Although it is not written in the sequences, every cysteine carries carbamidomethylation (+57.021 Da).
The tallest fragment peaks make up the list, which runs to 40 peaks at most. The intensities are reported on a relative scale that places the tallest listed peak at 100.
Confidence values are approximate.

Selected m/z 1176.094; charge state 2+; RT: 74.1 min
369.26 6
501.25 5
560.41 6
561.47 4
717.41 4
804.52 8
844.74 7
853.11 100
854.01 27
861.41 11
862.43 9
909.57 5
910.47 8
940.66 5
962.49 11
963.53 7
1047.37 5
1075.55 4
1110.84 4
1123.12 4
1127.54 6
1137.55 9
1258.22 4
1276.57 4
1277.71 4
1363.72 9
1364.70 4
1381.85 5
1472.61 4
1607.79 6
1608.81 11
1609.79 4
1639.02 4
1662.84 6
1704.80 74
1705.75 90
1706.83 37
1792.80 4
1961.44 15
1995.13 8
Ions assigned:
- y4, 560.41
- y14^2, 804.52
- y15^2, 853.11
- y7, 861.41
- y16^2, 909.57
- y8, 962.49
- y8+i, 963.53
- y12, 1363.72
- y12+i, 1364.70
- y14, 1607.79
- b15, 1662.84
- y15, 1704.80
- y15+i, 1705.75
Interpretation: FVTWLPPFSNSLTTAEAWQR
Match confidence: 99%
PTMs: none
Calculated monoisotopic mass: 2350.1746 Da
Explained intensity: 61%
Bonds covered: 8 of 19
Organism: Trypanosoma cruzi
Neutral mass: 2350.173 Da

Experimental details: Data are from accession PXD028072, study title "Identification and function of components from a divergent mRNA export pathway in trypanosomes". The sample was sourced from Trypanosoma cruzi Dm28c. The study looks for protein interactors of the mRNA export factors TcSub2 and TceIF4AIII in Trypanosoma cruzi, to find new parts of the trypanosome mRNA maturation and export machinery. Each bait purification is paired with a wild-type control purification. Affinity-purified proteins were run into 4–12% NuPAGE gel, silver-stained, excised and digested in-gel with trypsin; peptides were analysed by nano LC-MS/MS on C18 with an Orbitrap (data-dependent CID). Conditions of this sample: strain: Dm28c; genotype: wild type. Digestion: trypsin. Data were collected on LTQ Orbitrap XL ETD. MS2 resolution: low (0.5 m/z tolerance).